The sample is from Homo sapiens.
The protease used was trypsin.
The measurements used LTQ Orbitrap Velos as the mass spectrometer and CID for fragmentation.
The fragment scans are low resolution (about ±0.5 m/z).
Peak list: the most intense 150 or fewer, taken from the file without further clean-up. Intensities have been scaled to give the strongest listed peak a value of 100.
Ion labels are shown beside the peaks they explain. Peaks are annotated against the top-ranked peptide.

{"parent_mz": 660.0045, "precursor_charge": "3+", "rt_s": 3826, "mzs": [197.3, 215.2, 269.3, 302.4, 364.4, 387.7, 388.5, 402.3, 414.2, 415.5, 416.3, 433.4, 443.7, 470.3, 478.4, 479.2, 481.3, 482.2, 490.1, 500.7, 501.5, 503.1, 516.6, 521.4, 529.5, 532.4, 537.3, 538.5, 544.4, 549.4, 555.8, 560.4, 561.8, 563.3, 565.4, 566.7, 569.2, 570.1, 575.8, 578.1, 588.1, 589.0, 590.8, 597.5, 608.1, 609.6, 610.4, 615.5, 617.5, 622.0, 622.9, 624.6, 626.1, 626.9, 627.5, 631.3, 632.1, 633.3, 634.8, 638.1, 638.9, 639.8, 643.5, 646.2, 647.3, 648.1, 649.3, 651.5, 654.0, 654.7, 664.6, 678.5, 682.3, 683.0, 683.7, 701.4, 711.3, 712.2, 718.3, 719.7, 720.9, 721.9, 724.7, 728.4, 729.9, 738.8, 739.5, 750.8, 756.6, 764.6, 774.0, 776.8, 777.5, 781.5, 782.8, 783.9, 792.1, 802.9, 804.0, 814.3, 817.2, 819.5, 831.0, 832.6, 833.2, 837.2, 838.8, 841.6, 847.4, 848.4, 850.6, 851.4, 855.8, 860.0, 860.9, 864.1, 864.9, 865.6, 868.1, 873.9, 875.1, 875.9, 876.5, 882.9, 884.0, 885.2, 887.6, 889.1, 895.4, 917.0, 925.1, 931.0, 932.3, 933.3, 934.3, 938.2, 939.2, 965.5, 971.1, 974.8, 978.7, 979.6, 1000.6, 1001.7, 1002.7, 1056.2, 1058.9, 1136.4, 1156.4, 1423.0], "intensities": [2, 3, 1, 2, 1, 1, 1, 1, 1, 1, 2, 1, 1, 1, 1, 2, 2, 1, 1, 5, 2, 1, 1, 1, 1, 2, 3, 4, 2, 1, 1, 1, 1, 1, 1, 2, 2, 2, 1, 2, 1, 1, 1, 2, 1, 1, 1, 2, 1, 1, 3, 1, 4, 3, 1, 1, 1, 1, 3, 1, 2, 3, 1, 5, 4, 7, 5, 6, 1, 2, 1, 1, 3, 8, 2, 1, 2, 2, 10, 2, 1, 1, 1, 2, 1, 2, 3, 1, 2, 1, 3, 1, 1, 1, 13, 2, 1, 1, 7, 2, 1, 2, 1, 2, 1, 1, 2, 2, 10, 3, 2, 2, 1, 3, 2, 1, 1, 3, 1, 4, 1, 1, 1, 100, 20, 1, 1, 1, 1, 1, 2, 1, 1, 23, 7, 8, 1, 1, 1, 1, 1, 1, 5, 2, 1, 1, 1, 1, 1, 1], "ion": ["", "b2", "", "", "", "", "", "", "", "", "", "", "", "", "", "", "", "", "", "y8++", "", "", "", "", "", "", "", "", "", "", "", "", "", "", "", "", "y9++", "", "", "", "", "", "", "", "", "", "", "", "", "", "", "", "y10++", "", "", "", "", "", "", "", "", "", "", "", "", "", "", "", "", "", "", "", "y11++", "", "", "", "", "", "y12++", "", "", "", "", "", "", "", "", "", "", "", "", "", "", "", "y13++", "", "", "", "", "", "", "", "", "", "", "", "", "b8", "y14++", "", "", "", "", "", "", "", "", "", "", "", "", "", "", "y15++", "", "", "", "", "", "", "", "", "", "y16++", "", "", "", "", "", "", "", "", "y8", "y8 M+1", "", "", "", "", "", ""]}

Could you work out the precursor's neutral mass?
1976.992 Da, from (m/z − 1.00728) × 3.

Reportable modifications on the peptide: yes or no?
Yes, it bears oxidation on M15.

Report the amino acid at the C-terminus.
L/I, leucine or isoleucine.

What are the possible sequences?
ITAEEALLHPFFKDM[+15.9949]SL (very high)

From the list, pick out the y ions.
y8, y9, y10, y11, y12, y13, y14, y15 and y16.

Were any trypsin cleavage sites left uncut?
1; cleavage was missed after K13.

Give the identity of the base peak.
The ion y15++ gives the peak at m/z 882.9; it corresponds to the last 15 residues (AEEALLHPFFKDMSL), charge 2+.

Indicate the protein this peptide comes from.
Cell division cycle 7-related protein kinase (CDC7, O00311), residues 558 to 574.